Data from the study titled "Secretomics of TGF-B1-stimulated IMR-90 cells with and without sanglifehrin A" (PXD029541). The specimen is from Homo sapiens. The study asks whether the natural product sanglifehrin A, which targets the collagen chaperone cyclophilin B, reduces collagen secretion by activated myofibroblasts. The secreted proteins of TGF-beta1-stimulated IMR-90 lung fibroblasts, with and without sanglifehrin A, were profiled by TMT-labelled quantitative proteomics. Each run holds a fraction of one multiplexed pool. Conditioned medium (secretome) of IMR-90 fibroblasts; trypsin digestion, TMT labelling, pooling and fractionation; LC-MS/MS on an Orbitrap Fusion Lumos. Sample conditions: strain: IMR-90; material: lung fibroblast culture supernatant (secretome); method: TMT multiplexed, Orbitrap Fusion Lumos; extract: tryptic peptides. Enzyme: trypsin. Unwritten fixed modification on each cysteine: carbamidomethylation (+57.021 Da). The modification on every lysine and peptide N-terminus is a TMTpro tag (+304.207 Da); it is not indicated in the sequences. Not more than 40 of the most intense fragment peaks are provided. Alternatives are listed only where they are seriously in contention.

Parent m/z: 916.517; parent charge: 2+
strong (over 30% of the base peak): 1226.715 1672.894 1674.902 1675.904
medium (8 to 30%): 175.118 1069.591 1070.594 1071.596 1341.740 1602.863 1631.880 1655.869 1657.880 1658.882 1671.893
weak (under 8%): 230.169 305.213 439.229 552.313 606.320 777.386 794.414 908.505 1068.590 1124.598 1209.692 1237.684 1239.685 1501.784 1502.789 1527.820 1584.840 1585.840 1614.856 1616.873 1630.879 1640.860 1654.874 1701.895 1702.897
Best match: WDKNQITYR
ID confidence: firm, 99%
Mods: only the fixed ones
Matched intensity: 18%
Bond coverage: 6 of 8
Protein: 72 kDa type IV collagenase (MMP2, P08253)
Position in protein: 119-127
Organism: Homo sapiens
Observed mass: 1831.019 Da
Order taken from the database: N4-Q5, T7-Y8
Matched peaks:
175.12,y1
439.23,y3
552.31,y4
794.41,y6
1226.72,y7
1341.74,y8
606.32,b2
777.39,y6-NH3
1209.69,y7-NH3
305.21,whole tag